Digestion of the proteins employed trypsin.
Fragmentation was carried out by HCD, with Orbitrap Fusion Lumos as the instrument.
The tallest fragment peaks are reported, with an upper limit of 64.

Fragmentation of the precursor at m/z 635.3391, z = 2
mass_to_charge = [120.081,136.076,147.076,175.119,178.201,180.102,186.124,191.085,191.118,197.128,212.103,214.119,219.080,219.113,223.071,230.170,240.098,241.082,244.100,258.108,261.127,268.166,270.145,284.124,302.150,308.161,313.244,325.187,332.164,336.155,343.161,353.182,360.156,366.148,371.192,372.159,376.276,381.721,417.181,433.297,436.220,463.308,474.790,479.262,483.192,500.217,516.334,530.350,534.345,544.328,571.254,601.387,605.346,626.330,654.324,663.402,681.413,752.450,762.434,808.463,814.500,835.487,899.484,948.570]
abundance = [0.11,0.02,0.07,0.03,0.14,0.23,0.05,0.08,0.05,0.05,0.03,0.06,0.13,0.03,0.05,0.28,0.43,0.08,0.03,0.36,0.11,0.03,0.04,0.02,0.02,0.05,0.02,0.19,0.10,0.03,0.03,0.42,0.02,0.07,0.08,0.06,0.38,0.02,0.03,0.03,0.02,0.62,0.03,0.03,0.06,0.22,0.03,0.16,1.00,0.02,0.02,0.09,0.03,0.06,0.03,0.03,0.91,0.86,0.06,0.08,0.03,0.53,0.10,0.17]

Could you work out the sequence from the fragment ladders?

Neutral precursor mass: 1268.664 Da, from m/z 635.3391 at charge 2+.

y-ion ladder, read starting at the C-terminus, from H2O plus a proton (19.018):
y1 376.276: +357.258 = K(+229.16)
y2 463.308: +87.032 = S
y3 534.345: +71.037 = A
y4 681.413: +147.068 = F
y5 752.450: +71.037 = A
y6 899.484: +147.034 = M(+15.99)
MH+ minus the last y ion: 370.19 = an unread stretch

The b series goes from the N-terminus, and its starting value is a proton (1.007):
b2 258.108: +257.101 = a gap consistent with A + W, or C(+57.02) + P, or E + Q
b3 371.192: +113.084 = L/I

From these steps alone: {257.101}LM[+15.9949]AFASK[+229.1629]. I and L are not distinguished.

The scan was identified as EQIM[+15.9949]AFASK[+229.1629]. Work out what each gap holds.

EQ weighs 257.101, for the gap of 257.101.
The whole peptide comes to 1268.664 Da, against 1268.664 measured.

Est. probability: 99%
Assigned peaks:
376.28: y1
463.31: y2
534.35: y3
681.41: y4
752.45: y5
899.48: y6
258.11: b2
371.19: b3
516.33: y3-H2O
663.40: y4-H2O
835.49: y6-CH4SO
948.57: y7-CH4SO
240.10: b2-H2O
241.08: b2-NH3
353.18: b3-H2O
500.22: b4-H2O
571.25: b5-H2O
626.33: prec-H2O²⁺
191.09: int. M[+15.9949]A-CO
191.12: int. AF-CO
219.08: int. M[+15.9949]A
219.11: int. AF
261.13: int. IM[+15.9949]
332.16: int. IM[+15.9949]A
366.15: int. M[+15.9949]AF
120.08: F immonium
230.17: cleaved tag